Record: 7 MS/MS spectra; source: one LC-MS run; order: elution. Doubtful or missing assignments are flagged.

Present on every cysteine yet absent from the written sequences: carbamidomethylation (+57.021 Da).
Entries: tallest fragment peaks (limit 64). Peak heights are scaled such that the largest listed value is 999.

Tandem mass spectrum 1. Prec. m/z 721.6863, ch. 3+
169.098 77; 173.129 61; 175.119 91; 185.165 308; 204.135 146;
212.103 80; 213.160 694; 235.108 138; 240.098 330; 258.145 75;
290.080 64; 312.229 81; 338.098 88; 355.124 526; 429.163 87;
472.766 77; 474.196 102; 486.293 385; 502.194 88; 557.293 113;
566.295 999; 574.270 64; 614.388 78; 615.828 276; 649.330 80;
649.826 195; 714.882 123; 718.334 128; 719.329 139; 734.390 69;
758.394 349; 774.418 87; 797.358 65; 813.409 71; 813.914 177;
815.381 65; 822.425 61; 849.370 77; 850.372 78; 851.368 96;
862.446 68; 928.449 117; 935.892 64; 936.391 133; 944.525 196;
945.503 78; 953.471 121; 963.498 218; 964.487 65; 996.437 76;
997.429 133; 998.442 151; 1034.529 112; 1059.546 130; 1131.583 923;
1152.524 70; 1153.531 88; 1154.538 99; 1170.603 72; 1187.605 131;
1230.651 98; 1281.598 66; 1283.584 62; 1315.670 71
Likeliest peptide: EQDFQSLQQDGLCKPLEK (0.99)
Mods: only the fixed ones; Elemental formula: C92H147N25O33S; Calculated mass: 2162.0314 Da; Species: Mus musculus; Precursor neutral mass: 2162.037 Da
Fragment matches: 240.098 b2-H2O | 258.145 y2-H2O | 355.124 b3-H2O | 472.766 y8^2 | 486.293 y4 | 502.194 b4-H2O | 614.388 y5 | 649.330 y11-H2O^2 | 649.826 y11-NH3^2 | 714.882 y12^2 | 758.394 y13^2 | 774.418 y6 | 813.914 y14-NH3^2 | 822.425 y14^2 | 944.525 y8 | 953.471 y16^2 | 1059.546 y9 | 1187.605 y10 | 1315.670 y11
Likely also present: LVVPATQCGSLIGK (2+, m/z 721.91): 204.135 y2 | 213.160 b2 | 312.229 b3 | 734.390 y7 | 862.446 y8 | 963.498 y9 | 1034.529 y10 | 1131.583 y11 | 1230.651 y12

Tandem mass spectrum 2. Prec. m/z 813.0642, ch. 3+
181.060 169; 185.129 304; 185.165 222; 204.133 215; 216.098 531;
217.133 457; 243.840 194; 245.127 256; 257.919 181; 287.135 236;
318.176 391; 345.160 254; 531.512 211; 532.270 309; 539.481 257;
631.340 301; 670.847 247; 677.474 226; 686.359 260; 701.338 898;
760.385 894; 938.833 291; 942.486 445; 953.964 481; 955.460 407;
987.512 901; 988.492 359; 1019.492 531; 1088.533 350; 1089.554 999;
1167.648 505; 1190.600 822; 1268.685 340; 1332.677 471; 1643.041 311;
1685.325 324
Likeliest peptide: ALSQMCSIDAGLTFAAVHCLSGK (0.90)
Mods: only the fixed ones; Elemental formula: C103H169N29O33S3; Calculated mass: 2436.1600 Da; Species: Mus musculus; Precursor neutral mass: 2436.171 Da
Fragment matches: 185.129 b2 | 204.133 y2 | 701.338 y6 | 942.486 y9 | 953.964 y18^2 | 1019.492 y19^2 | 1089.554 y10 | 1190.600 y11

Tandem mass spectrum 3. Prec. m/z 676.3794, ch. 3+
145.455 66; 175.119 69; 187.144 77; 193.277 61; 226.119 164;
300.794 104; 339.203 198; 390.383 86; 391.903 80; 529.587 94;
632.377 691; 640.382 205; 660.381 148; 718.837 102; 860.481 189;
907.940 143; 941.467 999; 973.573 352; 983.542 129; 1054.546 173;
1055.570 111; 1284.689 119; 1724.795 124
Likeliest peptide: RELGLAEGDIIDIPQLFK (0.90)
Mods: none; Elemental formula: C92H151N23O28; Calculated mass: 2026.1099 Da; Precursor neutral mass: 2026.116 Da
Fragment matches: 226.119 int PQ | 339.203 int IPQ | 632.377 y5 | 640.382 b6 | 860.481 y7 | 941.467 b9 | 973.573 y8 | 1054.546 b10

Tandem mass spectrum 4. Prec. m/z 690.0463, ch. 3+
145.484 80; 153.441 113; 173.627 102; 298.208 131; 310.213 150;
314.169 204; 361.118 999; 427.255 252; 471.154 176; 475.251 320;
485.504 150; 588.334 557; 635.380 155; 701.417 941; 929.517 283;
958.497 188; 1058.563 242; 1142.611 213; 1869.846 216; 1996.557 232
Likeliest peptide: LEALLQGGEVEEVILQAEK (0.90)
Mods: none; Elemental formula: C91H154N22O32; Calculated mass: 2067.1100 Da; Species: Mus musculus; Precursor neutral mass: 2067.117 Da
Fragment matches: 314.169 b3 | 427.255 b4 | 475.251 y4 | 588.334 y5 | 701.417 y6 | 929.517 y8 | 1058.563 y9

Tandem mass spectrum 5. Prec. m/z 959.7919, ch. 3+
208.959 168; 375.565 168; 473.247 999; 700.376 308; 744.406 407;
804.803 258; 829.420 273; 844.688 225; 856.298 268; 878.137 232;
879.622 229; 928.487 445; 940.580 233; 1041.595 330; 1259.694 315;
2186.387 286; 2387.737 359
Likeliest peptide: DANDNSPVLESSPYEAFIVENLPGGSR (0.60)
Precursor neutral mass: 2876.354 Da
Fragment matches: 473.247 y5 | 700.376 y7 | 829.420 y8 | 928.487 y9 | 1259.694 y12

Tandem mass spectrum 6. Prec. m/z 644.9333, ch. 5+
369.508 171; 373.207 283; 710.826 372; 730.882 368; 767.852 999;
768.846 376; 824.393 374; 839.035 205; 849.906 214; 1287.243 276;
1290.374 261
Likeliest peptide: IGHTGMETEHIVDNILAVSEMLSEKLPEK (0.60)
Precursor neutral mass: 3219.630 Da
Fragment matches: 373.207 y3 | 710.826 b13^2 | 730.882 y13^2 | 767.852 b14^2 | 824.393 b15^2

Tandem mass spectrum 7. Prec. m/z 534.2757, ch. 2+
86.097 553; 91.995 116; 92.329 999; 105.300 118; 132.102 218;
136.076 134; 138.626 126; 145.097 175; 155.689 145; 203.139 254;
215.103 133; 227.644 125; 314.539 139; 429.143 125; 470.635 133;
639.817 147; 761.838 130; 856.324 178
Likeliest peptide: VDYSWLTAL (0.90)
Mods: none; Elemental formula: C51H74N10O15; Calculated mass: 1066.5335 Da; Species: Mus musculus; Precursor neutral mass: 1066.537 Da
Fragment matches: 86.097 Imm-L/I | 132.102 y1 | 136.076 Imm-Y | 203.139 y2 | 215.103 b2

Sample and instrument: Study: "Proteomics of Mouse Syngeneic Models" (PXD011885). In terms of species, the sample is from Mus musculus. Recorded for this sample: strain: 4T1; tumor type: breast cancer; extract: membrane-enriched fraction. The protease used was trypsin. Recorded with HCD fragmentation (instrument: Q Exactive).